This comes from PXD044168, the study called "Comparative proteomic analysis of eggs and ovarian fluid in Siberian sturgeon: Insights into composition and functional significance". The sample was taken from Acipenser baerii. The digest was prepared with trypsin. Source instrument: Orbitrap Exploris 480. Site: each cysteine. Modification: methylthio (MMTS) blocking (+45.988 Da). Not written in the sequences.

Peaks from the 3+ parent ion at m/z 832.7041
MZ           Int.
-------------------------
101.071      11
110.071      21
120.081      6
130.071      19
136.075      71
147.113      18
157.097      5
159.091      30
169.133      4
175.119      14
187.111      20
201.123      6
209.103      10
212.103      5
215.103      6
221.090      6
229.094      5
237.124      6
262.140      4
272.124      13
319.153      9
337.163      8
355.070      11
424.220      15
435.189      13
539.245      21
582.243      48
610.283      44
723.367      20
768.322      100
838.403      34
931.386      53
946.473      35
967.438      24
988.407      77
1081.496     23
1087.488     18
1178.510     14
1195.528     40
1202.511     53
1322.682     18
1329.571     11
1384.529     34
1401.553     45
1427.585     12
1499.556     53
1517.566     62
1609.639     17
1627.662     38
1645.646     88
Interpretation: HAQGGMWYGVDVNNEDIADNYK
Confidence: secure
Also possible: none
Theoretical neutral mass: 2495.0812 Da
Matched intensity: 61%
Source protein: T-complex protein 1 subunit eta (EOD39_11950, A0A444TW96)
Protein positions: 461-482
Precursor neutral mass: 2495.090 Da
Residues whose order the peaks leave open: H1-A2, G4-M6, N20-Y21
Ion assignments:
Imm-Q 101.071
Imm-H 110.071
Imm-Y 136.075
y_1 147.113
internal GV 157.097
Imm-W 159.091
b_2 209.103
internal VD 215.103
internal NN 229.094
internal GVD 272.124
b_3-H2O 319.153
b_3 337.163
y_3 424.220
internal YGVD 435.189
y_4 539.245
b_6 582.243
y_5 610.283
y_6 723.367
b_7 768.322
y_7 838.403
b_8 931.386
y_8 967.438
b_9 988.407
y_9 1081.496
b_10 1087.488
y_10-NH3 1178.510
y_10 1195.528
b_11 1202.511